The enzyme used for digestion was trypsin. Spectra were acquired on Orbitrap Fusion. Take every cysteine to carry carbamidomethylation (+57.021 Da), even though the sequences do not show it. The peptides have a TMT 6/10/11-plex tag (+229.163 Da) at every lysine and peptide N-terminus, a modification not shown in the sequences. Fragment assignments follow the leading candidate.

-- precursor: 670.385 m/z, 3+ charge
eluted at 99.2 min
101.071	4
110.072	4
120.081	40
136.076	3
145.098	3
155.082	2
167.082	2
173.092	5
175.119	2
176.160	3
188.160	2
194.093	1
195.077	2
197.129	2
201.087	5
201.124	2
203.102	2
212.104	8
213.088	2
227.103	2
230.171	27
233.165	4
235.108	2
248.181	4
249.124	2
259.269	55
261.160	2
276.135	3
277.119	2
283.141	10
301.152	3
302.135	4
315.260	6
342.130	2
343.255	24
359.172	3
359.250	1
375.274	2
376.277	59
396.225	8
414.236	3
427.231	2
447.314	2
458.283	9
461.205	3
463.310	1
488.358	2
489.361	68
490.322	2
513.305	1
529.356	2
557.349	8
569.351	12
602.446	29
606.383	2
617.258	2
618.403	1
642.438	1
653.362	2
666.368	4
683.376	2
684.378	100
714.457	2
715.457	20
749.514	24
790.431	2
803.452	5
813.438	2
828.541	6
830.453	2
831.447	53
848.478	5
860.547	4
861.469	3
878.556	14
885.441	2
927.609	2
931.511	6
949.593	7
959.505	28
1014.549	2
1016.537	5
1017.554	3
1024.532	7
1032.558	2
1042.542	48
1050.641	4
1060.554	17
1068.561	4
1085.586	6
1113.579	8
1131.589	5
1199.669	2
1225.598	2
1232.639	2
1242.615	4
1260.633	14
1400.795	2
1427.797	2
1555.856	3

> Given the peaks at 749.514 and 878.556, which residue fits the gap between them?
The observed gap, 129.042, agrees with the residue mass of glutamate (E), 129.043.

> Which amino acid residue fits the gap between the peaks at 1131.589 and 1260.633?
Observed 129.044, residue mass 129.043, matched to glutamate (E).

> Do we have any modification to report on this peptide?
The answer is no.

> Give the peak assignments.
y1	376.277
y2	489.361
y3	602.446
y4	749.514
y5	878.556
y6	949.593
y7	1050.641
b1	343.255
b3	569.351
b4	684.378
b5	831.447
b6	959.505
b7	1060.554
b8	1131.589
b9	1260.633
y1-NH3	359.250
y5-H2O	860.547
b4-H2O	666.368
b5-H2O	813.438
b7-H2O	1042.542
b8-H2O	1113.579
b9-H2O	1242.615
a1	315.260
a5	803.452
a6	931.511
a7	1032.558
a9	1232.639
TA-CO internal	145.098
TA-H2O internal	155.082
TA internal	173.092
AE internal	201.087
PE internal	227.103
FL-CO internal	233.165
EF-CO internal	249.124
FL internal	261.160
FQ internal	276.135
EF internal	277.119
QTA-H2O internal	283.141
QTA internal	301.152
TAE internal	302.135
PED internal	342.130
PEDFQ internal	617.258
Imm-Q	101.071
Imm-F	120.081
tag ion	230.171

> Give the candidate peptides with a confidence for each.
LPEDFQTAEFLLK
Estimated probability: 0.99

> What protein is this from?
Acetyl-coenzyme A carboxylase carboxyl transferase subunit beta (accD, C0SP93), residues 243 to 255.